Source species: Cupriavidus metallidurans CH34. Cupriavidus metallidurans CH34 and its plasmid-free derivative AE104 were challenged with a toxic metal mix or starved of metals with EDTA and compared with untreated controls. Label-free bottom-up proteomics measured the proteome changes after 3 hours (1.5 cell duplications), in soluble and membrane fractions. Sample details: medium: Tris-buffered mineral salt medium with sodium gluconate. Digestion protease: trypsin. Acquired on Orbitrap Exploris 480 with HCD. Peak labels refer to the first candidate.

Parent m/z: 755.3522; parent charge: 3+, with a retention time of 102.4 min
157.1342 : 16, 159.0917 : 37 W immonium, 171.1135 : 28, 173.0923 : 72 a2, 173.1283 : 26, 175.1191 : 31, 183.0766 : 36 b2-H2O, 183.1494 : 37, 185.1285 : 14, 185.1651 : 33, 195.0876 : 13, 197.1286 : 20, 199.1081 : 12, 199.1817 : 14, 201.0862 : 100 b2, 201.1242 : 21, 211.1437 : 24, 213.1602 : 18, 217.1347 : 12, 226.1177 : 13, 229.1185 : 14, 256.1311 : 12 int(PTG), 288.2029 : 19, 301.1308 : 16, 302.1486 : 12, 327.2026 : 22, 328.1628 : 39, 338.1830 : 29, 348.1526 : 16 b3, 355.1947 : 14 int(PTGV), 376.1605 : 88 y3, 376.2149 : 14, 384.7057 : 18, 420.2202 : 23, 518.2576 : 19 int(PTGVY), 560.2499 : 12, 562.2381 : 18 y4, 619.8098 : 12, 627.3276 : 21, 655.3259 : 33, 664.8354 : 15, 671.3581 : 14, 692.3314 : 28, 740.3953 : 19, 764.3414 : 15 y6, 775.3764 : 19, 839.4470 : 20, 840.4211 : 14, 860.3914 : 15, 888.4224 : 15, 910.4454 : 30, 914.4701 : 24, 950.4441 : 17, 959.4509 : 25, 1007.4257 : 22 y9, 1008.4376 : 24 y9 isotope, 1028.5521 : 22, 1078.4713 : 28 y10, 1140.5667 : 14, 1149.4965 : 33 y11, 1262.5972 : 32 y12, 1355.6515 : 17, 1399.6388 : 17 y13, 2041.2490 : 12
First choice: EAFPTGVYHLAAGGETTWHGY
Confidence: 0.99
Calculated mass: 2263.0334 Da | Precursor error: +0.6 ppm | Share of listed intensity explained: 38% | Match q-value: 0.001 | Organism: Cupriavidus metallidurans | Observed mass: 2263.035 Da | Specificity: one end was not made by the enzyme